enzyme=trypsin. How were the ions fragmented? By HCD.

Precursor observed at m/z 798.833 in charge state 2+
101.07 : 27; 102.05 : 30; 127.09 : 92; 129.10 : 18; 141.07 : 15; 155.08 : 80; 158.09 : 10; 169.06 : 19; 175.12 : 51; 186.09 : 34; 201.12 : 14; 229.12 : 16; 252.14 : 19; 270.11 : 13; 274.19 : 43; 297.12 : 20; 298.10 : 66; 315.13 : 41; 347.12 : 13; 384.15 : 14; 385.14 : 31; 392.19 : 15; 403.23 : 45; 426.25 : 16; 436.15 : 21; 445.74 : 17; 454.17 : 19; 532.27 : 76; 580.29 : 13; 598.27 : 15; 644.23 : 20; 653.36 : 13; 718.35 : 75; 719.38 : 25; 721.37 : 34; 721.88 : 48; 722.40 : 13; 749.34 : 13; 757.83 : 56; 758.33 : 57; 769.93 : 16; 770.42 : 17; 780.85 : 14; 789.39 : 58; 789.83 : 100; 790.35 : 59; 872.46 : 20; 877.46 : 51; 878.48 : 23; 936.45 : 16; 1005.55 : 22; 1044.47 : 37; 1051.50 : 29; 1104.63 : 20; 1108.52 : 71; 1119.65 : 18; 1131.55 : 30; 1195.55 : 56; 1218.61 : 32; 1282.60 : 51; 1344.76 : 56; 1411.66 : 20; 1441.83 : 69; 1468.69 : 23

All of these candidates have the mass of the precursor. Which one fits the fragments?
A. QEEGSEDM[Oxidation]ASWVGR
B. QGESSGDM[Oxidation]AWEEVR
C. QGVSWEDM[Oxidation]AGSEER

Final answer: B, QGESSGDM[Oxidation]AWEEVR. Ion types: b and y; matched: 1 for A, 8 for B and 2 for C.

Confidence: 99%
Ion assignments: 789.83 (prec-H2O^2) | 532.27 (y4) | 718.35 (y5) | 298.10 (b3-NH3) | 789.39 (y6) | 175.12 (y1) | 403.23 (y3) | 274.19 (y2) | 315.13 (b3) | 1044.47 (y9-CH4SO) | 186.09 (b2) | 102.05 (imm(E)) | 101.07 (a1) | 297.12 (b3-H2O) | 169.06 (b2-NH3) | 384.15 (b4-H2O) | 347.12 (internal-SSGD) | 158.09 (a2)